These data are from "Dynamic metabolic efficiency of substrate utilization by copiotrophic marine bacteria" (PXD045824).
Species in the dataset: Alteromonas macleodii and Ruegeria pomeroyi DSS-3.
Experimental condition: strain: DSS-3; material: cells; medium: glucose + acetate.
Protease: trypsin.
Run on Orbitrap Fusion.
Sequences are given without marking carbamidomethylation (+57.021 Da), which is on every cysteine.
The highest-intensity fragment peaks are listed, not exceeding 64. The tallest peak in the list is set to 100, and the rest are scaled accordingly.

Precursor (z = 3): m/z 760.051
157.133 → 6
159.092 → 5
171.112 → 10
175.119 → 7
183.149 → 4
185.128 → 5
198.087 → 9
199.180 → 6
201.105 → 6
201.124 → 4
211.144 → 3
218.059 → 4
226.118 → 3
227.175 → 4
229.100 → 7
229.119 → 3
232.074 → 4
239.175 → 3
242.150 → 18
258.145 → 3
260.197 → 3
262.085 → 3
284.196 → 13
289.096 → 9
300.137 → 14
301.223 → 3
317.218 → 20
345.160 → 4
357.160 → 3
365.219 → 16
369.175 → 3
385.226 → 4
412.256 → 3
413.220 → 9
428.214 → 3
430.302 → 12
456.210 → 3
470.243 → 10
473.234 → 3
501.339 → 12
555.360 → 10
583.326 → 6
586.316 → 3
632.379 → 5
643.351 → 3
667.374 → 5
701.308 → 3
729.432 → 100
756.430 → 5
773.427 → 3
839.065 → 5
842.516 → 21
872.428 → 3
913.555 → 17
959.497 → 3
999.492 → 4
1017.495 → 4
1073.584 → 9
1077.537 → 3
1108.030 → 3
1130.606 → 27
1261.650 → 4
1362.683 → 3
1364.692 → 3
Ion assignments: 157.133 -> int(AL-CO), 171.112 -> b2, 183.149 -> int(LP-CO), 185.128 -> int(AL), 199.180 -> int(LI-CO), 201.105 -> int(PM-CO), 211.144 -> int(LP), 218.059 -> int(GC), 227.175 -> int(LI), 229.100 -> int(PM), 232.074 -> int(CA), 242.150 -> int(IQ), 258.145 -> int(SGL), 260.197 -> y2, 262.085 -> int(CT), 284.196 -> b3, 289.096 -> int(GCA), 300.137 -> int(PMA), 317.218 -> y3, 345.160 -> int(CAL), 365.219 -> y7++, 412.256 -> b4, 413.220 -> int(ALPM), 430.302 -> y4, 470.243 -> int(PMAIG), 501.339 -> y5, 583.326 -> int(PMAIGL), 586.316 -> b6, 632.379 -> y6, 729.432 -> y7, 756.430 -> b8, 842.516 -> y8, 913.555 -> y9, 999.492 -> b10-H2O, 1017.495 -> b10, 1073.584 -> y10, 1130.606 -> y11, 1261.650 -> y12, 1362.683 -> y13
Interpretation: GLIQSSGLCTMGCALPMAIGLK - high, 99%
Modifications: only the fixed ones; Explained intensity: 80%; Precursor neutral mass: 2277.131 Da